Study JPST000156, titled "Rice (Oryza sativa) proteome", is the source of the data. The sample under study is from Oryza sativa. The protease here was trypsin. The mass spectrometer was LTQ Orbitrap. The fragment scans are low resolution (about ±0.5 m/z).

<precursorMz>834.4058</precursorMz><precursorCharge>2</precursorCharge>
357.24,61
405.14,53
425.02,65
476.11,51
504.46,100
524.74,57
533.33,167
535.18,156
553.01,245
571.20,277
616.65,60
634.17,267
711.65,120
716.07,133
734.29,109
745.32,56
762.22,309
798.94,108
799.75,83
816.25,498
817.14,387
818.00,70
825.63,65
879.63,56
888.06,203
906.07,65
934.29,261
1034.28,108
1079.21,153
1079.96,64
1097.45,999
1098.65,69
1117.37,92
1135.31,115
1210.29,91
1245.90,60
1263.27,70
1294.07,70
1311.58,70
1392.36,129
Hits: {"EVQTLYTAQTGAEEK": "99%"}
Mods: none | Mass error: -4.8 ppm | Bonds covered: 10 of 14 | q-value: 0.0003 | Measured neutral mass: 1666.797 Da | Stretches of unproven order: E1-Q3, T7-A8, E14-K15
Identified fragments: 357.24 [b3] | 405.14 [y3] | 476.11 [y4] | 533.33 [y5] | 553.01 [b5-H2O] | 571.20 [b5] | 634.17 [y6] | 716.07 [b6-H2O] | 734.29 [b6] | 745.32 [y7-NH3] | 762.22 [y7] | 816.25 [y8-NH3] | 934.29 [y9] | 1034.28 [b9] | 1097.45 [y10] | 1117.37 [b10-H2O] | 1135.31 [b10] | 1210.29 [y11] | 1263.27 [b12] | 1311.58 [y12] | 1392.36 [b13]